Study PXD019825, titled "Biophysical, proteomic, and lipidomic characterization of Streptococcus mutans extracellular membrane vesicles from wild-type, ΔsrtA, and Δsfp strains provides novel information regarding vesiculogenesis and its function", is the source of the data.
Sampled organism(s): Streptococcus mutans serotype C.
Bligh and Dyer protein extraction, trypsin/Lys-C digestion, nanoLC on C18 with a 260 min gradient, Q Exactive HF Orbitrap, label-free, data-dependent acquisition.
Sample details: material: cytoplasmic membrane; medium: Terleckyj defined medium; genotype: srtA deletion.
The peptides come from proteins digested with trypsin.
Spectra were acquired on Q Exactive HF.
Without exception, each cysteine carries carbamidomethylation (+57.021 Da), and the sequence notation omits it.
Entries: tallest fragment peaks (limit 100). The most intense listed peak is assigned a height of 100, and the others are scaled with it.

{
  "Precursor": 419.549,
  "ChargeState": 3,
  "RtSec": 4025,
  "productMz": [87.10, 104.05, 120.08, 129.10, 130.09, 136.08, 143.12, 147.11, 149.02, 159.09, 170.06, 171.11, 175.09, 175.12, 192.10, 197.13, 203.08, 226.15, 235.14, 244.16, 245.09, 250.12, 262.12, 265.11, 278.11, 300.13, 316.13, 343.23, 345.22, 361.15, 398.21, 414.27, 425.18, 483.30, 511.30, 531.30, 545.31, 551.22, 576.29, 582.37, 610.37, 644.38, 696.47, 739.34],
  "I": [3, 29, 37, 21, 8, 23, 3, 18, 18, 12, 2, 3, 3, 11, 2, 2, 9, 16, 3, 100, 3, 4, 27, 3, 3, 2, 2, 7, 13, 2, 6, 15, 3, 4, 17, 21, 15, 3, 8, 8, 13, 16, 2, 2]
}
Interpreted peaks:
y2: 244.16
imm F: 120.08
imm M: 104.05
b2: 262.12
imm Y: 136.08
y1-H2O: 129.10
y1: 147.11
y2-H2O: 226.15
y6: 644.38
y4: 414.27
y5: 545.31
internal-MA: 203.08
y1-NH3: 130.09
y3: 343.23
internal-NY-CO: 250.12
b3: 425.18
internal-AV: 171.11
internal-MA-CO: 175.09
internal-NY: 278.11
b2-NH3: 245.09
internal-AV-CO: 143.12
internal-VP: 197.13
Candidate sequences: {"FNYTSVMAVPK": "firm"}
Modifications: none | Cleavages seen: 8 of 10 | Protein: Large ribosomal subunit protein uL5 (rplE, Q8DS25) | Location: 21-31 | Precursor neutral mass: 1255.625 Da | Stretches of unproven order: F1-N2, T4-S5
Probable second peptide in the scan: RGPSLVIWGIR [z=3] - y1 175.12, y3 345.22, b4 398.21, b5 511.30, y4 531.30, b6 610.37